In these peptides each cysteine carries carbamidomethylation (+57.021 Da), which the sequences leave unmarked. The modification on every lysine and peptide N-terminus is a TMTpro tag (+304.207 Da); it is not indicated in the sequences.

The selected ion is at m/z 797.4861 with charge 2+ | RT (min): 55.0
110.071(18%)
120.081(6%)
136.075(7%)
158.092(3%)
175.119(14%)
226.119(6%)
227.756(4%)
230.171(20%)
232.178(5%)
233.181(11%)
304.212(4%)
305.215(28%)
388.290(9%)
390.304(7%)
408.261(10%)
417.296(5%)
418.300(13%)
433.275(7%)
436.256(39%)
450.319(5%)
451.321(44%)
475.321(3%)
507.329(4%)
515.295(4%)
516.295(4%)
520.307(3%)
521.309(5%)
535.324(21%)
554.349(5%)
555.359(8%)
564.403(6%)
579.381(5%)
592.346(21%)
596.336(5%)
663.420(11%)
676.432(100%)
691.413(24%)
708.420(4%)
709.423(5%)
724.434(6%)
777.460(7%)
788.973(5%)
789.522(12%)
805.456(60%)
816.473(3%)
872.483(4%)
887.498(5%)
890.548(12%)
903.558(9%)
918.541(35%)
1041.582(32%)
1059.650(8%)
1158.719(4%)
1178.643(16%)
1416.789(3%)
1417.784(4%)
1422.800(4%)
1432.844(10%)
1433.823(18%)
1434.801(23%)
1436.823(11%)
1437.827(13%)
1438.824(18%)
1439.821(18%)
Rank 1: MVGVNLPQK
How sure: 99%
Modifications: only the fixed ones | Monoisotopic mass: 1592.9569 Da | Error: +0.5 ppm | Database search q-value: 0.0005 | Species: Homo sapiens | Observed mass: 1592.958 Da | Cleavage: one end was not made by the enzyme | Stretches of unproven order: none
Interpreted peaks: {"y1": 451.321, "y2": 579.381, "y3": 676.432, "y4": 789.522, "y5": 903.558, "y7": 1059.650, "y8": 1158.719, "b1": 436.256, "b2": 535.324, "b3": 592.346, "b4": 691.413, "b5": 805.456, "b6": 918.541, "a1": 408.261, "a2": 507.329, "a4": 663.420, "a5": 777.460, "a6": 890.548, "parent-17^2": 788.973, "internal PQ": 226.119, "whole tag": 305.215}

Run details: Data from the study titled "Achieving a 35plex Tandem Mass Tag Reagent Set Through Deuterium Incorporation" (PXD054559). Sampled organism(s): Homo sapiens. Proteins were cut into peptides with trypsin. Frag. method: HCD.